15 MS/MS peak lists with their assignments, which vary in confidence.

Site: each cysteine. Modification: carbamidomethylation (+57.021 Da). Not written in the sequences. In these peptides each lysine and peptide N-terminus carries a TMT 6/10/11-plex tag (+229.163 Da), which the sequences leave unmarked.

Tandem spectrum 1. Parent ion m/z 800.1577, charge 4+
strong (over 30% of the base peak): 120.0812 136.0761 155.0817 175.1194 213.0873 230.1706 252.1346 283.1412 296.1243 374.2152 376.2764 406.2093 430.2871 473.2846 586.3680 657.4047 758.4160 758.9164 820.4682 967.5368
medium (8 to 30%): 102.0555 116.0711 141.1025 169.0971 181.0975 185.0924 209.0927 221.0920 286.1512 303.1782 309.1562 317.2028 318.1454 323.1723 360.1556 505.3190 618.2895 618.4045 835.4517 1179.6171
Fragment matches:
- 175.1194: y1
- 303.1782: y2
- 374.2152: y3
- 473.2846: y4
- 586.3680: y5
- 657.4047: y6
- 820.4682: y7
- 967.5368: y8
- 1179.6171: y10
- 317.2028: b1
- 430.2871: b2
- 758.4160: b11^2+
- 835.4517: b13^2+
- 286.1512: y2-NH3
- 141.1025: int(PA-CO)
- 155.0817: int(PG)
- 169.0971: int(PA)
- 185.0924: int(PD-CO)
- 213.0873: int(PD)
- 221.0920: int(YG)
- 252.1346: int(PGP)
- 323.1723: int(PGPA)
- 360.1556: int(PDF)
- 102.0555: Imm-E
- 120.0812: Imm-F
- 136.0761: Imm-Y
- 230.1706: whole tag
- 758.9164: b11^2+ isotope
Best hit: SLPIRPCYGLEPGPAT[Phospho]PDFYALVAQR (high, 99%)
Mods: phosphorylation on T16 | Precursor mass error: +1.0 ppm | Share of listed intensity explained: 77% | Protein: Bcl-2-like protein 12 (BCL2L12, Q9HB09) | Protein's organism: Homo sapiens | Precursor neutral mass: 3196.602 Da

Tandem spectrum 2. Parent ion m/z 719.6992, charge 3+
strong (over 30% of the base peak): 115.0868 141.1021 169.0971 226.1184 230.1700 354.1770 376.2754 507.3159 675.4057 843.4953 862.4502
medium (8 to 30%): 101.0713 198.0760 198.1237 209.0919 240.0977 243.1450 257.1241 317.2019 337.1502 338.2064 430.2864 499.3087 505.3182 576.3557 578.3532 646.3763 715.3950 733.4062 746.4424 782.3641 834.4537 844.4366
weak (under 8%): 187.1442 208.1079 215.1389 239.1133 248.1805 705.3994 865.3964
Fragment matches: no assignments
Best hit: none found
Precursor neutral mass: 2156.076 Da

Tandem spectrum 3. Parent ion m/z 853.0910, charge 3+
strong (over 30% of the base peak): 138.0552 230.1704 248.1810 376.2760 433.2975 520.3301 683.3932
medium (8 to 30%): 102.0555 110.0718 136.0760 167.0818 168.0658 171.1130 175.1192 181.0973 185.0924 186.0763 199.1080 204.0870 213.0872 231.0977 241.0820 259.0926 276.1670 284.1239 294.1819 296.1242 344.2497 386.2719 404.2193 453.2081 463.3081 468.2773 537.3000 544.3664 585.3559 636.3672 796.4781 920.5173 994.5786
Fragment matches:
- 376.2760: y1
- 433.2975: y2
- 520.3301: y3
- 683.3932: y4
- 796.4781: y5
- 994.5786: y7
- 468.2773: b2
- 453.2081: b6^2+
- 537.3000: b3-H3PO4
- 636.3672: b4-H3PO4
- 404.2193: b6-H3PO4^2+
- 920.5173: b7-H3PO4
- 284.1239: int(ADP)
- 102.0555: Imm-E
- 110.0718: Imm-H
- 136.0760: Imm-Y
- 230.1704: whole tag
Best hit: THS[Phospho]VNGITEEADPTIYSGK (fairly high, 95%)
Mods: phosphorylation on S3 | Precursor mass error: -0.1 ppm | Share of listed intensity explained: 50% | Protein: Cold shock domain-containing protein E1 (CSDE1, O75534) | Protein's organism: Homo sapiens | Precursor neutral mass: 2556.251 Da

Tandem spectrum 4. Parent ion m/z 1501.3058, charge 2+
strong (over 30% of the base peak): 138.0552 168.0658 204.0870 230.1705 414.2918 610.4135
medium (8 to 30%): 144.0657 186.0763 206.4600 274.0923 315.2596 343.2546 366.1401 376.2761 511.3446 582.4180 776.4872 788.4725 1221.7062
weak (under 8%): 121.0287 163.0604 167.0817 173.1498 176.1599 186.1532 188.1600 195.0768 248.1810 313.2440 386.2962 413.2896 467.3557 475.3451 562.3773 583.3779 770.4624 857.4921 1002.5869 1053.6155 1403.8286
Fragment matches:
- 376.2761: y1
- 475.3451: y2
- 562.3773: y3
- 788.4725: y5
- 343.2546: b1
- 414.2918: b2
- 511.3446: b3
- 610.4135: b4
- 770.4624: y5-H2O
- 857.4921: y6-H3PO4
- 1053.6155: y8-H3PO4
- 1221.7062: y10-H3PO4
- 776.4872: b6-H3PO4
- 1002.5869: b8-H3PO4
- 315.2596: a1
- 386.2962: a2
- 582.4180: a4
- 583.3779: int(PQK)
- 230.1705: whole tag
Best hit: LAPVPS[Phospho]PEPQKPAPVS[Phospho]PESVK (high, 99%)
Mods: phosphorylation on S6 and phosphorylation on S16 | Precursor mass error: +0.8 ppm | Share of listed intensity explained: 50% | Protein: Chromosome alignment-maintaining phosphoprotein 1 (CHAMP1, Q96JM3) | Protein's organism: Homo sapiens | Precursor neutral mass: 3000.597 Da

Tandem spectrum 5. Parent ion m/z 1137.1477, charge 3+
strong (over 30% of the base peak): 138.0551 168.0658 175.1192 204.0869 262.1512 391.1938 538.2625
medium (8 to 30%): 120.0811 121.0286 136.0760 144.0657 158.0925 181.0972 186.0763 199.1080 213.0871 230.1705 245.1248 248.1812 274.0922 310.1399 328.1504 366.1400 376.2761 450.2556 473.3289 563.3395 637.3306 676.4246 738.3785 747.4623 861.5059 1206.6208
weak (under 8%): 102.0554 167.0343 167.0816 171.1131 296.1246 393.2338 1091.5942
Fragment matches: no assignments
Best hit: unassigned
Precursor neutral mass: 3408.421 Da

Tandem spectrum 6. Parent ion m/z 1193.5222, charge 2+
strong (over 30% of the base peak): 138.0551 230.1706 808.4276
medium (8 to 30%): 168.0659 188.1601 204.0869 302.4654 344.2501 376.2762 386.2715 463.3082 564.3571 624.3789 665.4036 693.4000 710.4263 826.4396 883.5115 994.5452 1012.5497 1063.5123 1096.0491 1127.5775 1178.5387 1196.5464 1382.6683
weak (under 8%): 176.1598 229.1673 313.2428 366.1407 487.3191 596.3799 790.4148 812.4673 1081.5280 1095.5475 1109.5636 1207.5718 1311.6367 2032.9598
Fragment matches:
- 376.2762: y1
- 463.3082: y2
- 564.3571: y3
- 665.4036: y4
- 812.4673: y5
- 883.5115: y6
- 1012.5497: y7
- 1127.5775: y8
- 386.2715: b1
- 487.3191: b2
- 624.3789: b3
- 994.5452: y7-H2O
- 1109.5636: y8-H2O
- 1311.6367: y10-H3PO4
- 1382.6683: y11-H3PO4
- 693.4000: b4-H3PO4
- 808.4276: b5-H3PO4
- 596.3799: a3
- 230.1706: whole tag
Best hit: RTHS[Phospho]DAS[Phospho]DDEAFTTSK (high, 98%)
Mods: phosphorylation on S4 and phosphorylation on S7 | Precursor mass error: +0.2 ppm | Share of listed intensity explained: 61% | Protein: Rho GTPase-activating protein 5 (ARHGAP5, Q13017) | Protein's organism: Homo sapiens | Precursor neutral mass: 2385.030 Da

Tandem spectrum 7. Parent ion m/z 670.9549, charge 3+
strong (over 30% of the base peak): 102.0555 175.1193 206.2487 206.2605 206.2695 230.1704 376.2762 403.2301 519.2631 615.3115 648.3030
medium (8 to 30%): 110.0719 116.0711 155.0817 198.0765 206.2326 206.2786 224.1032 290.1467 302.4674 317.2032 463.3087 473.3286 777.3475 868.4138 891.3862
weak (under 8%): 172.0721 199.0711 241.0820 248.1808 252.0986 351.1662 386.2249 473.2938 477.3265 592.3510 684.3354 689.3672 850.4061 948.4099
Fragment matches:
- 175.1193: y1
- 290.1467: y2
- 403.2301: y3
- 615.3115: y5
- 317.2032: b1
- 519.2631: b3
- 648.3030: b4
- 777.3475: b5
- 891.3862: b6
- 948.4099: b7
- 684.3354: y6-H3PO4
- 868.4138: y8-H3PO4
- 386.2249: b2-H2O
- 102.0555: Imm-E
- 230.1704: whole tag
Best hit: SSDEENGPPSS[Phospho]PDLDR (fairly high, 95%)
Mods: phosphorylation on S11 | Precursor mass error: +0.5 ppm | Share of listed intensity explained: 47% | Protein: Proline-rich AKT1 substrate 1 (AKT1S1, Q96B36) | Protein's organism: Homo sapiens | Precursor neutral mass: 2009.843 Da

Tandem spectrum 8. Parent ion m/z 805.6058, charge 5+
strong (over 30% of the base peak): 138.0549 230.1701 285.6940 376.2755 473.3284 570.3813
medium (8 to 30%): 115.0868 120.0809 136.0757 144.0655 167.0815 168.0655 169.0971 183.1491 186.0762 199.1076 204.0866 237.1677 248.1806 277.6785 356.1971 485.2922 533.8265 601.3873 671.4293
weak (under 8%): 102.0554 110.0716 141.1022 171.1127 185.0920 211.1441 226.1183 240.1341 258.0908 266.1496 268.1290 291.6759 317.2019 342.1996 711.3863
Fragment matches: no assignments
Best hit: not identified
Precursor neutral mass: 4022.993 Da

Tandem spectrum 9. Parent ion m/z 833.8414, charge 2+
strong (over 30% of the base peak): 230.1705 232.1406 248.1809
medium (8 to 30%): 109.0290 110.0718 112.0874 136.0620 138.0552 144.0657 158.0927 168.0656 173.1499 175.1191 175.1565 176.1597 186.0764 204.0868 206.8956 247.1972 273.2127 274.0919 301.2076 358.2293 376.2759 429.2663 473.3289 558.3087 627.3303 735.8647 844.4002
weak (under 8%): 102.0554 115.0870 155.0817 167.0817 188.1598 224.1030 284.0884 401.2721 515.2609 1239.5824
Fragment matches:
- 175.1191: y1
- 232.1406: y2
- 301.2076: b1
- 358.2293: b2
- 429.2663: b3
- 558.3087: b4
- 158.0927: y1-NH3
- 515.2609: y5-H3PO4
- 844.4002: y8-H3PO4
- 627.3303: b5-H3PO4
- 273.2127: a1
- 401.2721: a3
- 102.0554: Imm-E
- 112.0874: Imm-R-NH3
- 230.1705: whole tag
Best hit: AGAES[Phospho]PTMS[Phospho]VDGR (fairly high, 90%) / AGAES[Phospho]PT[Phospho]MSVDGR (very low, 5%)
Mods: phosphorylation on S5 and phosphorylation on S9 | Precursor mass error: +0.5 ppm | Share of listed intensity explained: 50% | Protein: Zinc finger protein 217 (ZNF217, O75362) | Protein's organism: Homo sapiens | Precursor neutral mass: 1665.668 Da

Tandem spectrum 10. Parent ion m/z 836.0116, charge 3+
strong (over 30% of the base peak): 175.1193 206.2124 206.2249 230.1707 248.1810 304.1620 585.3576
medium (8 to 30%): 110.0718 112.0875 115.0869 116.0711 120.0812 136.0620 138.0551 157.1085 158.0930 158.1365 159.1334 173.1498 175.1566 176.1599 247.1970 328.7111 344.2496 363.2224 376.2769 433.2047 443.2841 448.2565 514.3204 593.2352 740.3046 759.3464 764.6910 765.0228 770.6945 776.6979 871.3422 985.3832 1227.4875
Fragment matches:
- 175.1193: y1
- 304.1620: y2
- 433.2047: y3
- 593.2352: y4
- 740.3046: y5
- 871.3422: y6
- 985.3832: y7
- 1227.4875: y9
- 328.7111: b3^2+
- 157.1085: y1-H2O
- 158.0930: y1-NH3
- 363.2224: b4-H3PO4^2+
- 112.0875: Imm-R-NH3
- 120.0812: Imm-F
- 230.1707: whole tag
Best hit: RRNS[Phospho]TSS[Phospho]TNQNMFCEER (very low, 30%) / RRNS[Phospho]TSST[Phospho]NQNMFCEER (very low, 25%) / RRNS[Phospho]TS[Phospho]STNQNMFCEER (very low, 20%) / RRNS[Phospho]T[Phospho]SSTNQNMFCEER (very low, 10%)
Protein: GATOR1 complex protein DEPDC5 (DEPDC5, O75140) | Protein's organism: Homo sapiens | Precursor neutral mass: 2505.013 Da

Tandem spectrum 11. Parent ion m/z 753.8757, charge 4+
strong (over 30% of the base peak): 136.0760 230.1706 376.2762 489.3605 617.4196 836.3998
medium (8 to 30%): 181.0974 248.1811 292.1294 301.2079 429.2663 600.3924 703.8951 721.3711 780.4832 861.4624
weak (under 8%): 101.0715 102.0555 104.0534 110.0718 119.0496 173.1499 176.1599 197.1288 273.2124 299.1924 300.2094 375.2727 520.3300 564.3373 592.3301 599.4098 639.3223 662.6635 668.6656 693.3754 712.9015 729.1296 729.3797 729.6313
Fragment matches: no assignments
Best hit: no reliable match
Precursor neutral mass: 3011.474 Da

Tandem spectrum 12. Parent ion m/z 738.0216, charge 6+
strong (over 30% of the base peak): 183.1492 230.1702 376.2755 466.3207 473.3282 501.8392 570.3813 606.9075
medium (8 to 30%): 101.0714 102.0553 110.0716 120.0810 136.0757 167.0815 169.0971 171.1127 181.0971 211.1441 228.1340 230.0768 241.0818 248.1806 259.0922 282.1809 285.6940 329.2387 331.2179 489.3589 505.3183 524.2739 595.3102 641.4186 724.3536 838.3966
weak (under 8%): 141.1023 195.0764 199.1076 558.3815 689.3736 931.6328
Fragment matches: no assignments
Best hit: unassigned
Precursor neutral mass: 4422.086 Da

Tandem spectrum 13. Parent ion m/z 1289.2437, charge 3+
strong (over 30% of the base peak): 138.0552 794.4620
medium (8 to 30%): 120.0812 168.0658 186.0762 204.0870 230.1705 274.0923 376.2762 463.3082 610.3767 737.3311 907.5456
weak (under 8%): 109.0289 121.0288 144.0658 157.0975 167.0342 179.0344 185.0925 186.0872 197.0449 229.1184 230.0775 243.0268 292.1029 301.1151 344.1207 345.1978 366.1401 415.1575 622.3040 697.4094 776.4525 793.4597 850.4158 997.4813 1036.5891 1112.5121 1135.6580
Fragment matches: no assignments
Best hit: not identified
Precursor neutral mass: 3864.709 Da

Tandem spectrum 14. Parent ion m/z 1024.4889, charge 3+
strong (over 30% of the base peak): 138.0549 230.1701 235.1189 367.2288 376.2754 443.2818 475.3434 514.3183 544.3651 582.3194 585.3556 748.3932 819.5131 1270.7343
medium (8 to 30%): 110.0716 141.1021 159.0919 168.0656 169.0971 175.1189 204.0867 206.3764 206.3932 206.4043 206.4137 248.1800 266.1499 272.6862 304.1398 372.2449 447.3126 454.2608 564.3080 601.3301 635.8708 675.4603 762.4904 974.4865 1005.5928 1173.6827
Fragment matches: no assignments
Best hit: not identified
Precursor neutral mass: 3070.445 Da

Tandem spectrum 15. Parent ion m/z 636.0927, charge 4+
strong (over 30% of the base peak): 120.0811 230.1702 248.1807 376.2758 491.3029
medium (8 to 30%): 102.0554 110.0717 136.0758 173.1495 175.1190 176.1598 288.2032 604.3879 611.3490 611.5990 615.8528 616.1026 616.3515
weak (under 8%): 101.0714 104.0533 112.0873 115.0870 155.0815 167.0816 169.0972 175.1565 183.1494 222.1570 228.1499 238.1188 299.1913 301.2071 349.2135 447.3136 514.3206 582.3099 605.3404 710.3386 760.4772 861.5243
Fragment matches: no assignments
Best hit: no peptide assigned
Precursor neutral mass: 2540.342 Da

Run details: In terms of species, the sample is from Homo sapiens. The study examines how estrogen signaling in breast cancer cells acts upstream and downstream of mTORC1 by comparing phosphoproteomes of cells treated with estrogen alone or with estrogen plus the mTOR inhibitor rapamycin. The samples were TMT-labelled and pooled, and each run holds all conditions mixed. Data were collected on Q Exactive.